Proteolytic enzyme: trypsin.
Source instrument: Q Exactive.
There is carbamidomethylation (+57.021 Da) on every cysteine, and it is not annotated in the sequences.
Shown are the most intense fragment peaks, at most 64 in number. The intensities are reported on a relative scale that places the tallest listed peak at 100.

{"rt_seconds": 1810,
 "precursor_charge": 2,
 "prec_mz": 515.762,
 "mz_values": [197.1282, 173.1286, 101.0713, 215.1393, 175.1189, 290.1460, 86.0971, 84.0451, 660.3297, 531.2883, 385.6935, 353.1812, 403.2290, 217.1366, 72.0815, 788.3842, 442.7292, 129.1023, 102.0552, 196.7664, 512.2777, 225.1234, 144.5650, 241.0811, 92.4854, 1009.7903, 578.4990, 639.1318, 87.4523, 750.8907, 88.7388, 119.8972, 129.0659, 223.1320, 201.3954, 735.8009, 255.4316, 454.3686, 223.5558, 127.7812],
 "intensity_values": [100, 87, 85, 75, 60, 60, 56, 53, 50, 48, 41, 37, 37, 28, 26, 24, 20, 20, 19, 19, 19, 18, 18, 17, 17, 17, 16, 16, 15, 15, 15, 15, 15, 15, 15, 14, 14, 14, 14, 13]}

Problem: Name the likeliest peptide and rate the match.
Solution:
#1 ELQEQLDR (99%)

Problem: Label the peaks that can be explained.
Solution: 84.0451 E-H2O immonium | 86.0971 L/I immonium | 101.0713 Q immonium | 102.0552 a1 | 175.1189 y1 | 215.1393 a2 | 225.1234 b2-H2O | 290.1460 y2 | 353.1812 b3-H2O | 385.6935 y6-H2O 2+ | 403.2290 y3 | 442.7292 y7-NH3 2+ | 531.2883 y4 | 660.3297 y5 | 788.3842 y6

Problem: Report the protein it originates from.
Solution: Ezrin a (ezra, A0A8C4NRF9), residues 389 to 396.